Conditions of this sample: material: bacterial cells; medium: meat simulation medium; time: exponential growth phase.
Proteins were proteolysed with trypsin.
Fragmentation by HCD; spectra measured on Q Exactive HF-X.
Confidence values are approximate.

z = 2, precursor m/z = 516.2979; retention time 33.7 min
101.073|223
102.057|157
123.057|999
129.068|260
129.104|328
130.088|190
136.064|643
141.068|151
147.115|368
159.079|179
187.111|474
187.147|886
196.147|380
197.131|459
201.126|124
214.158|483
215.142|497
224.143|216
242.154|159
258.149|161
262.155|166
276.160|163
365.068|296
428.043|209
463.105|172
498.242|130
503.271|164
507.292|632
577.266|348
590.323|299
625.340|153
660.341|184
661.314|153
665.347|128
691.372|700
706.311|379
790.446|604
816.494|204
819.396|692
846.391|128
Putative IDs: {"QIVTSNLEK": "secure, 99%"}
Formula: C44H78N12O16; Monoisotopic mass: 1030.5659 Da; Precursor error: +14.9 ppm; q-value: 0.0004; Protein's organism: Brochothrix thermosphacta; Neutral mass: 1030.581 Da; Order not shown by the fragments: Q1-I2, S5-L7
Identified fragments: y1 = 147.115, y2 = 276.160, y5 = 590.323, y6 = 691.372, y7 = 790.446, b2 = 242.154, y1-H2O = 129.104, y1-NH3 = 130.088, y2-H2O = 258.149, b2-H2O = 224.143, b6-H2O = 625.340, a1 = 101.073, a2 = 214.158, prec-H2O²⁺ = 507.292, imm E = 102.057